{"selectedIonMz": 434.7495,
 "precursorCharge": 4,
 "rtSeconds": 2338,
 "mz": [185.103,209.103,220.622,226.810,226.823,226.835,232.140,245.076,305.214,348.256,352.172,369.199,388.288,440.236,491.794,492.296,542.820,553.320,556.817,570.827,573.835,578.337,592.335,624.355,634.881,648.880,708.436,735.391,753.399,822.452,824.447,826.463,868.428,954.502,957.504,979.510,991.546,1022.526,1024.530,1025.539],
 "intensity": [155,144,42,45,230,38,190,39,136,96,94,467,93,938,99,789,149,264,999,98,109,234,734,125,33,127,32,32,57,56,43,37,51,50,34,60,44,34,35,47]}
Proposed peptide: (tmtpro)-MK(tmtpro)DEAIAHGR
Reliability: 99%
PTMs: a TMTpro tag on the N-terminus and a TMTpro tag on K2
Formula: C62[13C]14H128N18[15N]4O21S
Theoretical neutral mass: 1734.9696 Da
Error: -0.4 ppm
Explained intensity: 76%
Bonds covered: 7 of 9
Measured neutral mass: 1734.969 Da
Residues the ladder does not order: M1-K2, G9-R10
Interpreted peaks: [(232.140, "y2"), (369.199, "y3"), (185.103, "y3++"), (440.236, "y4"), (220.622, "y4++"), (553.320, "y5"), (624.355, "y6"), (753.399, "y7"), (868.428, "y8"), (492.296, "b3++"), (556.817, "b4++"), (592.335, "b5++"), (648.880, "b6++"), (352.172, "y3-NH3"), (735.391, "y7-H2O"), (209.103, "internal AH"), (245.076, "internal DE"), (305.214, "cleaved tag")]

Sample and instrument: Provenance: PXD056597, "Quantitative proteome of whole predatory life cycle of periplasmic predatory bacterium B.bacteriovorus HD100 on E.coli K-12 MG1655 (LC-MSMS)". The sample derives from Bdellovibrio bacteriovorus HD100. Recorded for this sample: strain: HD100 and K-12 MG1655; material: cell pellet; genotype: wild type; medium: Ca/HEPES buffer. Protein cleavage by trypsin. MS/MS acquired on Orbitrap Fusion Lumos.